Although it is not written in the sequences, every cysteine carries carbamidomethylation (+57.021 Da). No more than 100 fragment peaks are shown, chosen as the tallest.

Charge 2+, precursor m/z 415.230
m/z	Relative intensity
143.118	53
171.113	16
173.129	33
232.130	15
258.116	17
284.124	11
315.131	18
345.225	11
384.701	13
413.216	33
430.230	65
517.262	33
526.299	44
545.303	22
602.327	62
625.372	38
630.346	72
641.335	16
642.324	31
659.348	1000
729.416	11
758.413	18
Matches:
#1 (ac)-KGQEGIR (prob. 70%)
#2 AVNANGVGK (prob. 15%)
#3 something else (prob. 15%)
Different peptides fit this precursor.
Peak assignments under the best match: {"143.118": "a1", "171.113": "b1", "315.131": "internal GQE", "345.225": "y3", "602.327": "y5", "641.335": "y6-H2O", "642.324": "y6-NH3", "659.348": "y6"}

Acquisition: This one is from Homo sapiens. Sample conditions: material: synovial tissue biopsy; clinical group: rheumatoid arthritis, lymphoid pathotype; treatment: none (treatment-naive); extract: total proteome. Protein digestion was performed with trypsin. Data acquired on Q Exactive.